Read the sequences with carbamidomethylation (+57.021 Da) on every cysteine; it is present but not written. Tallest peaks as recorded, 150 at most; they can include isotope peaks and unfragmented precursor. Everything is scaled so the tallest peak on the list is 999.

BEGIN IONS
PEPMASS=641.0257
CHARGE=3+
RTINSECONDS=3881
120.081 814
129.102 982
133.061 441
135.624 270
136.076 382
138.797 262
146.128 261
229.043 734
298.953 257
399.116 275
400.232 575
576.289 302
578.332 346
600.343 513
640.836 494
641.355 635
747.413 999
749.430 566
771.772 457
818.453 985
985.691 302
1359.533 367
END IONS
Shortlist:
- KTHPSVVPGSIAFSLPQR [90%]
Mods: none
Backbone bonds with an ion: 5 of 17
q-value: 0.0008
Fragment annotation:
y3 +PQR 400.232
y5 +SL 600.343
y6 +F 747.413
y7 +A 818.453
b7 749.430
F immonium 120.081

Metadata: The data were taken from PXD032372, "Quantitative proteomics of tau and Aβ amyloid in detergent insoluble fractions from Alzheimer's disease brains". Species: Homo sapiens. Sarkosyl-insoluble pellets from frontal cortex of Alzheimer's disease brains were analysed by quantitative proteomics to measure amyloid-beta and tau peptides and their modifications. All runs are from AD brains; there is no control group. The sample: material: frontal cortex; clinical group: Alzheimer's disease. Cleaved with Lys-N. These are HCD spectra acquired on Orbitrap Eclipse.